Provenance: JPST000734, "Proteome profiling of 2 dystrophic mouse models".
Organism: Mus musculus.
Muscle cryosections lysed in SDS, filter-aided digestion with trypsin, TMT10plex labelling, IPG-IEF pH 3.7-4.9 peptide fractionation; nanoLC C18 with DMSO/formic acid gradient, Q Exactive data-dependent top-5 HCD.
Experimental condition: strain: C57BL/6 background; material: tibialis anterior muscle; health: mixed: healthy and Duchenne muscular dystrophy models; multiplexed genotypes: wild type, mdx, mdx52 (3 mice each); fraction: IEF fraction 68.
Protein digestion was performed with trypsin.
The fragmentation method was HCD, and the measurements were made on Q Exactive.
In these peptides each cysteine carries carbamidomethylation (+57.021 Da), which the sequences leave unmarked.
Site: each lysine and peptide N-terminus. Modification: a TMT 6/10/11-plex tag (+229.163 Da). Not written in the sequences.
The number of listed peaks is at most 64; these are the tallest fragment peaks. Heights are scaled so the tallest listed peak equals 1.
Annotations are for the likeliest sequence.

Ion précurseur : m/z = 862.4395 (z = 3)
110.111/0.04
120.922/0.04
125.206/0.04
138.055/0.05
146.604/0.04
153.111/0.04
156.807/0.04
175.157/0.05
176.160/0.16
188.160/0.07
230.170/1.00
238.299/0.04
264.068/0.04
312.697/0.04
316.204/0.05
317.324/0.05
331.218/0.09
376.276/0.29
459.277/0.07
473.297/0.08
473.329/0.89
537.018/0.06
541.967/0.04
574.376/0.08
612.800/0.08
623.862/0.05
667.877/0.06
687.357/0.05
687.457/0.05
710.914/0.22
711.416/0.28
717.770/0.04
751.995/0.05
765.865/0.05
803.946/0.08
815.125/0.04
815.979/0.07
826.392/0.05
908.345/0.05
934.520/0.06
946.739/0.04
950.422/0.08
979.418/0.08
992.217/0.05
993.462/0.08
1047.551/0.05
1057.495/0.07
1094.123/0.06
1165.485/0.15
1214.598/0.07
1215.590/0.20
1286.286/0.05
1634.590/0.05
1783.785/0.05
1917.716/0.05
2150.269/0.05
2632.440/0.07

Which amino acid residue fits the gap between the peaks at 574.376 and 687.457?
The step is 113.081; leucine or isoleucine (L/I) has residue mass 113.084 and matches it.

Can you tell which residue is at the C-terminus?
Lysine, K.

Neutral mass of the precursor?
A neutral mass of 2584.297 Da follows from (m/z − 1.00728) × 3.

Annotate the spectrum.
376.276 y1 +K
473.329 y2 +P
574.376 y3 +T
687.457 y4 +L
934.520 y6 +SC
710.914 y8++ +KE
803.946 y10++ +AD
331.218 b1 +T
459.277 b2 +Q
979.418 b6
1165.485 b8 +AD
826.392 b10++ +KE
230.170 intact tag
711.416 y8++ isotope

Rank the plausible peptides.
TQCCAEADKESCLTPK (confidence 99%)

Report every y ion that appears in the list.
y1, y2, y3, y4, y6, y8 and y10.